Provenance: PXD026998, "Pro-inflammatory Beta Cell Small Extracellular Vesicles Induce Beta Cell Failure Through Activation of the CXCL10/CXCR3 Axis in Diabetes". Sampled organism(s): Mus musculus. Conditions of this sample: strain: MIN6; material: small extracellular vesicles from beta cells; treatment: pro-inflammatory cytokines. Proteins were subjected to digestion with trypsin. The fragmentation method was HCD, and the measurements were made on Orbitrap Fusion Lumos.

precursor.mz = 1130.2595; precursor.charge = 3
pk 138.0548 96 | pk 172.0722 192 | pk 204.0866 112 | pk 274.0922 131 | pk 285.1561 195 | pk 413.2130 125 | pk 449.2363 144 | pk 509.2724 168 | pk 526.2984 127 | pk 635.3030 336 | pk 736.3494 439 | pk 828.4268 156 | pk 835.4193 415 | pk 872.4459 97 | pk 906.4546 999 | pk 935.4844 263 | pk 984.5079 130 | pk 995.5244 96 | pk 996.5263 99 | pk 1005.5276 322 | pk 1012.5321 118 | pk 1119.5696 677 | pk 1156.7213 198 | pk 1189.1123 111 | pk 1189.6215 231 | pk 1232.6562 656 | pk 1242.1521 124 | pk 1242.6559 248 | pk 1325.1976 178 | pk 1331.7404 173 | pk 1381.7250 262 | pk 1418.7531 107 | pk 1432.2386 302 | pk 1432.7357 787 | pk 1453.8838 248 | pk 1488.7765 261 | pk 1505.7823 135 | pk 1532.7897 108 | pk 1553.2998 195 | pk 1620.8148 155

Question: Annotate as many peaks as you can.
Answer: 172.0722 (b2); 285.1561 (b3); 413.2130 (b4); 449.2363 (y5); 509.2724 (b5-NH3); 526.2984 (b5); 635.3030 (y7); 736.3494 (y8); 828.4268 (b8); 835.4193 (y9); 906.4546 (y10); 995.5244 (b10-NH3); 996.5263 (b10-NH3 iso1); 1005.5276 (y11); 1012.5321 (b10); 1119.5696 (y12); 1189.1123 (y24++); 1189.6215 (y24++ iso1); 1232.6562 (y13); 1242.1521 (b24++); 1242.6559 (b24++ iso1); 1381.7250 (y28++); 1418.7531 (y15); 1432.2386 (y29++); 1432.7357 (y29++ iso1); 1488.7765 (y30++); 1505.7823 (y16); 1620.8148 (y17)

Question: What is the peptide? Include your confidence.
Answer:
1. GNIQLTNSAISDALKEIDSSVLNVAVTGETGSGK (prob. 99%)

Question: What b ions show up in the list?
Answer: b2, b3, b4, b5, b8, b10 and b24.

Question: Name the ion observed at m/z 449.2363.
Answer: At m/z 449.2363: y5, corresponding to the last 5 residues (TGSGK), charge 1+.